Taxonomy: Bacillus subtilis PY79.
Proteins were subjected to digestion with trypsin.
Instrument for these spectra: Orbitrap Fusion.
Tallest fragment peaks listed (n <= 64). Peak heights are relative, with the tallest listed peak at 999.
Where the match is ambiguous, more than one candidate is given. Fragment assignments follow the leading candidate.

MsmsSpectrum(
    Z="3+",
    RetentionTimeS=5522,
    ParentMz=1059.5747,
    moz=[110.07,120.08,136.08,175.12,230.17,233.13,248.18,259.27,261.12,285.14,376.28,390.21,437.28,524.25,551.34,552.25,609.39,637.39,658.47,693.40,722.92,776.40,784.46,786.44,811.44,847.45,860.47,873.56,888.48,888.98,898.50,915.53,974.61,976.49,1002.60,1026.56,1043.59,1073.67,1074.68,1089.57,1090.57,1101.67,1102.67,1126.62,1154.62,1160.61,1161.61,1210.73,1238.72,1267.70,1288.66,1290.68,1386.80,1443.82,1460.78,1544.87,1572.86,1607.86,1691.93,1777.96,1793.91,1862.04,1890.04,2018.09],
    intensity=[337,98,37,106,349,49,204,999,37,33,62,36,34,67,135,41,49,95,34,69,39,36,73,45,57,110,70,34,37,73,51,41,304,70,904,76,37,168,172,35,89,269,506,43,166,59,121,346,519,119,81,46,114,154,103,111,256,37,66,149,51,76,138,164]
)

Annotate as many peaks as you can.
110.07 imm H, 120.08 imm F, 175.12 y1, 230.17 intact tag, 390.21 y3, 437.28 b5 2+, 551.34 b7 2+, 658.47 b2, 693.40 b9 2+, 776.40 y6, 786.44 b11 2+, 847.45 y7, 873.56 b5, 888.48 b13 2+, 888.98 b13 2+ iso1, 974.61 a6, 976.49 y8, 1002.60 b6, 1073.67 a7, 1074.68 a7 iso1, 1089.57 y9, 1101.67 b7, 1160.61 y10, 1210.73 a8, 1238.72 b8, 1288.66 y11

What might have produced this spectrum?
[TMT6plex]-AK[TMT6plex]GGTEVHFGEFGIQALEASWITNR (fairly high)

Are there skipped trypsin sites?
1 in total, after K2.

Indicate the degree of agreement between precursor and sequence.
The theoretical m/z is 1059.5680, which gives an error of +6.4 ppm.

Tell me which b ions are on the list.
b2, b5, b6, b7, b8, b9, b11 and b13.